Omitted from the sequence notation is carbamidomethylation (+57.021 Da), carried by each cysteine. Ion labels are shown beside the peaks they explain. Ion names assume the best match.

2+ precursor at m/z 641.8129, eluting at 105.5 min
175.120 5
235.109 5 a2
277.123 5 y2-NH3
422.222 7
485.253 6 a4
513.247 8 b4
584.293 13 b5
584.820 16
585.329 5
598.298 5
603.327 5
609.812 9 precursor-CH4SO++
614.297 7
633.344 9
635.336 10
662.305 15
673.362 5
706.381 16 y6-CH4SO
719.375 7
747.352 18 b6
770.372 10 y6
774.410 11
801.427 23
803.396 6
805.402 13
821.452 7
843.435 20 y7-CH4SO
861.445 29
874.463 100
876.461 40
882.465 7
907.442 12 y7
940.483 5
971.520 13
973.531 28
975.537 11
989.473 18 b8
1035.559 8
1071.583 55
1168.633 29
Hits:
#1 DFIHAYIEM[Oxidation]K [90%]
Mods: oxidation on M9
Elemental formula: C59H87N13O17S
Calculated mass: 1281.6064 Da
Precursor error: +3.8 ppm
Intensity explained: 23%
Protein: Lengsin (BN1205_020740, B6KDM7)
Observed mass: 1281.611 Da

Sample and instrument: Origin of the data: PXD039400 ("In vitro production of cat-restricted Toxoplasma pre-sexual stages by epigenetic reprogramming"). Species listed for the study: Homo sapiens and Toxoplasma gondii RH. Sample conditions: strain: RH AP2XII-1 mAID / AP2XI-2 mAID; material: infected human foreskin fibroblast cells; genotype: AP2XII-1 and AP2XI-2 conditional double knockdown (auxin-inducible degron); treatment: indole-3-acetic acid (AP2 depletion); time: 48 h; medium: DMEM with 10% fetal bovine serum. The digesting enzyme was trypsin. What were the spectra measured on? Q Exactive HF.